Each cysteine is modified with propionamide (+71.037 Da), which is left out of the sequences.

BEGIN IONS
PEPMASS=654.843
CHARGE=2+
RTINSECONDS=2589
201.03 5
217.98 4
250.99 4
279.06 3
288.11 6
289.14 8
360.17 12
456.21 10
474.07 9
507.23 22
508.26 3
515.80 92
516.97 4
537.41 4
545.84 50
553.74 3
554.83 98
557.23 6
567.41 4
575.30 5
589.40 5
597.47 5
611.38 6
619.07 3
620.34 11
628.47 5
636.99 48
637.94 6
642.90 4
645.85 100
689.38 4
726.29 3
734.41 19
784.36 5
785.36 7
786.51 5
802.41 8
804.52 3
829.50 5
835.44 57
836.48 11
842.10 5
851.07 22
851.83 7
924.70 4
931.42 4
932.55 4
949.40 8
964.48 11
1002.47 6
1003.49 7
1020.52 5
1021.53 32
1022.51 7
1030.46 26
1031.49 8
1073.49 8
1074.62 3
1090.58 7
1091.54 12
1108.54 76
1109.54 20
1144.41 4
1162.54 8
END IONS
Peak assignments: precursor-H2O^2 (645.85) | y11^2 (554.83) | y11 (1108.54) | y8 (835.44) | y11-H2O^2 (545.84) | y10 (1021.53) | y5 (507.23) | y11 iso1 (1109.54) | y7 (734.41) | b11 (1091.54) | y4 (360.17) | y8 iso1 (836.48) | y6 (620.34) | y9 (964.48) | b5-H2O (456.21) | b5 (474.07) | b11-H2O (1073.49) | b9 (949.40) | y3 (289.14) | b8 (802.41) | b12 (1162.54) | y10 iso1 (1022.51) | b8-NH3 (785.36) | y11-H2O (1090.58) | b6-H2O (557.23) | y12^2 (611.38) | b3 (288.11) | b10-H2O (1002.47) | b10 (1020.52) | b8-H2O (784.36) | b6 (575.30) | y2 (217.98) | b9-H2O (931.42) | b7 (689.38) | y5 iso1 (508.26)
Candidate: SLSGETNLFAAAK - confident, 99%
PTMs: none; Chemical formula: C57H93N15O20; Calculated monoisotopic mass: 1307.6721 Da; Intensity explained: 69%; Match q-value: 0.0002

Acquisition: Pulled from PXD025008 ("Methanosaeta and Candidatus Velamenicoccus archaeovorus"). Sample conditions: run type: fraction series; organism: Methanosaeta and Candidatus Velamenicoccus archaeovorus (enrichment culture); material: cells; medium: methanogenic medium with limonene as carbon source; extract: 10 000 S pellet (10kS cells); fraction: gel slice 02. Protease for the digest: trypsin. Precursors were fragmented using CID; instrument: LTQ Orbitrap Velos. Fragments were measured at unit resolution, so match them within 0.5 m/z.